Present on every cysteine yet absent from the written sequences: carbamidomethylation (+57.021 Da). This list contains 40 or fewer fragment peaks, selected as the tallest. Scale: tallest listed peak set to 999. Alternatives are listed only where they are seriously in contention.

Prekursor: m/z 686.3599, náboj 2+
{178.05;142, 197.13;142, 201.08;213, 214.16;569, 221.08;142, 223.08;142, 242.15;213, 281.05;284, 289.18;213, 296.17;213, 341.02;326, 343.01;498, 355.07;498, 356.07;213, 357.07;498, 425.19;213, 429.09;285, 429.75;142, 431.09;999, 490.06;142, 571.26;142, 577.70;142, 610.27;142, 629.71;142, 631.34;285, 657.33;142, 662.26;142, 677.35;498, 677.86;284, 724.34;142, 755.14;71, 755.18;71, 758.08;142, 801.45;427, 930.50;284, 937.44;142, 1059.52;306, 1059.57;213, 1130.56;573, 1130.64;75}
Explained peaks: 289.18 [y3]; 631.34 [y6]; 801.45 [y8]; 930.50 [y9]; 1059.52 [y10]; 1130.56 [y11]; 242.15 [b2]; 571.26 [b5]; 610.27 [b6-H2O]; 724.34 [b7-NH3]; 214.16 [a2]; 677.35 [prec-H2O(2+)]
Likeliest peptide: QIAEEGLDVQAAK
Confidence in the match: very high, 99%
Bond coverage: 6 of 12
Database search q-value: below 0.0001

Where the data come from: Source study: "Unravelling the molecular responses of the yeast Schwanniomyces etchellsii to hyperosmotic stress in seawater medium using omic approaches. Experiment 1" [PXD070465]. The sample: organism: Schwanniomyces etchellsii; strain: CECT 11406; material: yeast cells. Protease: trypsin. Note that the instrument was TripleTOF 6600+.